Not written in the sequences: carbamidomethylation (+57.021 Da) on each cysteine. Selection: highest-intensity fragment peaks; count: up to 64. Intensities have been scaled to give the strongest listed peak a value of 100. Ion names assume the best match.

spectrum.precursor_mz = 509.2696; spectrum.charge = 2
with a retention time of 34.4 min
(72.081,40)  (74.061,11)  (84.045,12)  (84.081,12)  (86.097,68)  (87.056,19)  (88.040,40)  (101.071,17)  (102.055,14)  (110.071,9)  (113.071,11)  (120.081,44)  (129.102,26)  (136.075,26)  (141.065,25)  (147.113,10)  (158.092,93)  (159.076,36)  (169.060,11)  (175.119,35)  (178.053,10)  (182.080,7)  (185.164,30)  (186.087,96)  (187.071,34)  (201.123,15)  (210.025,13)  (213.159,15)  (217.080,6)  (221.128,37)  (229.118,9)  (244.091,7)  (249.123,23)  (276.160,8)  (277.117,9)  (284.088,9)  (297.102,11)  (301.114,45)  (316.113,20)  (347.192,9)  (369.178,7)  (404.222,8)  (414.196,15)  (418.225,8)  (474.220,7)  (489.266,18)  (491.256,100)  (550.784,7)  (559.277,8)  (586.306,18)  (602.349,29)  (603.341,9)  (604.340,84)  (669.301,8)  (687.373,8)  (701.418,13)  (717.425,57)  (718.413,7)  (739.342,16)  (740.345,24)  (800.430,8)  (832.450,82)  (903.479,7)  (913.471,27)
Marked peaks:
- immonium T, 74.061
- immonium Q-NH3, 84.045
- immonium L/I, 86.097
- a1, 87.056
- immonium D, 88.040
- immonium Q, 101.071
- a2, 158.092
- internal AD-CO, 159.076
- b2-NH3, 169.060
- y1, 175.119
- b2, 186.087
- internal AD, 187.071
- internal IS, 201.123
- internal DL, 229.118
- b3-NH3, 284.088
- b3, 301.114
- y3, 404.222
- b4, 414.196
- y4, 491.256
- y5, 604.340
- y6, 717.425
- y7, 832.450
- y8, 903.479
Matches:
  NADLISQTR	0.99
Monoisotopic mass: 1016.5251 Da
Precursor error: -0.4 ppm
Intensity explained: 58%
Cleavages seen: 7 of 8
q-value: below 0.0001
Order not fixed by the main ion series: Q7-T8

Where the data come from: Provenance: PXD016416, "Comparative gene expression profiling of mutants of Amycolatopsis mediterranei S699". Taxon: Amycolatopsis mediterranei S699. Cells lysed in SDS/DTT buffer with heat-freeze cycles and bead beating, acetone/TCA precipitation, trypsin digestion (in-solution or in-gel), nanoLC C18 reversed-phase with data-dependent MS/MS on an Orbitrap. Recorded for this sample: material: cells. Digestion protease: trypsin. The mass spectrometer was Q Exactive.